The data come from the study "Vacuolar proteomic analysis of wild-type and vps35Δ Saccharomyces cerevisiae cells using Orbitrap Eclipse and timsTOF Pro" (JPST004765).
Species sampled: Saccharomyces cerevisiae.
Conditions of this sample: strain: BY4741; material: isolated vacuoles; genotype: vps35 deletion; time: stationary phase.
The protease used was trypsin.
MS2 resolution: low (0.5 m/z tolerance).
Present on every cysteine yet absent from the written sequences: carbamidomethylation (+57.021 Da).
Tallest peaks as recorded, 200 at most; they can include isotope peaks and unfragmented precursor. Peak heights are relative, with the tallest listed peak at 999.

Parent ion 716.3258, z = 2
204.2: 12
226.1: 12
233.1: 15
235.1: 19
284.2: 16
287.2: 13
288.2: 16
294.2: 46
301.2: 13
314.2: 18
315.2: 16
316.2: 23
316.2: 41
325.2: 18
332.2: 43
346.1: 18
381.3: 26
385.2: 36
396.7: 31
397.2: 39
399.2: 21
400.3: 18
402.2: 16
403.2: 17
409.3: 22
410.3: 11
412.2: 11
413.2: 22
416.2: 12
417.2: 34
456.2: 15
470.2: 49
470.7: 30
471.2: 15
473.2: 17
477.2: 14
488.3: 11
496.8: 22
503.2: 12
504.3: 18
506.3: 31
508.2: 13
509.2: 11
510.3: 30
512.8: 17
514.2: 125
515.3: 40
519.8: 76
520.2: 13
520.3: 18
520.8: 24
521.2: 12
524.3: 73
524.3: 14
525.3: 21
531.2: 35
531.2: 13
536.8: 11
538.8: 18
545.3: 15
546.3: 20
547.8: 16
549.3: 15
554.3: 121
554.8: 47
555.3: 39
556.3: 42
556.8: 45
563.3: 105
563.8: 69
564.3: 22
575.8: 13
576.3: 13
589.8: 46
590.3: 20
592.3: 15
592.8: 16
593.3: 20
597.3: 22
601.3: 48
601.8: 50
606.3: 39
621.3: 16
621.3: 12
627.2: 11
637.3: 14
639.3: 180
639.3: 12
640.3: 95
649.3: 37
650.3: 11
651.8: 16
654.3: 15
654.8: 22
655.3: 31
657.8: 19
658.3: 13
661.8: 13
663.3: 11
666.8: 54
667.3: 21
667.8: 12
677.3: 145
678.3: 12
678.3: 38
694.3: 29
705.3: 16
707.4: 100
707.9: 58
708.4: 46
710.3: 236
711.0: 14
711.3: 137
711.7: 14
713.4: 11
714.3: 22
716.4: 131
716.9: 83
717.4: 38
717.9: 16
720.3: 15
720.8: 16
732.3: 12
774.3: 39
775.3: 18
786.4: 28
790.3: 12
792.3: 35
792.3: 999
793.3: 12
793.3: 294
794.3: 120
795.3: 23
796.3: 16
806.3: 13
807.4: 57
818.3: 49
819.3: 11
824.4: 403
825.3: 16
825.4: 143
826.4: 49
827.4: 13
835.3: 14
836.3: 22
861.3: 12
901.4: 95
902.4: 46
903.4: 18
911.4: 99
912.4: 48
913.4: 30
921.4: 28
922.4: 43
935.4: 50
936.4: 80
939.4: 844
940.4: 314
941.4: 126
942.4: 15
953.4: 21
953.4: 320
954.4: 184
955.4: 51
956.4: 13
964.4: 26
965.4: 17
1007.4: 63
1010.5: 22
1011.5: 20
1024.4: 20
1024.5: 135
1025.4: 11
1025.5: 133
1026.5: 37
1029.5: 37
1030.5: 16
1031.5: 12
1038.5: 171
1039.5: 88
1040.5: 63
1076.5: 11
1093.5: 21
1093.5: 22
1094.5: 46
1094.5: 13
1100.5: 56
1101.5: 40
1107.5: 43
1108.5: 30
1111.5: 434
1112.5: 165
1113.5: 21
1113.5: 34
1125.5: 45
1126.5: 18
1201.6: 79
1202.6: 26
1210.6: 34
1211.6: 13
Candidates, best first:
- VMTAQDFEEFSK - 90%
Modifications: none
Calculated monoisotopic mass: 1430.6388 Da
Precursor mass error: -1.2 ppm
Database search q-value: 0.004
Protein: SAGA complex subunit ADA2 (ADA2, Q02336)
Organism: Saccharomyces cerevisiae
Stretches of unproven order: V1-M2, F10-K12
Assigned peaks:
332.2  b3
381.3  y3
385.2  b4-H2O
510.3  y4
514.2  b5-NH3
531.2  b5
639.3  y5
707.4  p-H2O++
786.4  y6
901.4  y7
902.4  y7 13C
922.4  b8
1029.5  y8
1030.5  y8 13C
1100.5  y9
1101.5  y9 13C
1201.6  y10
1202.6  y10 13C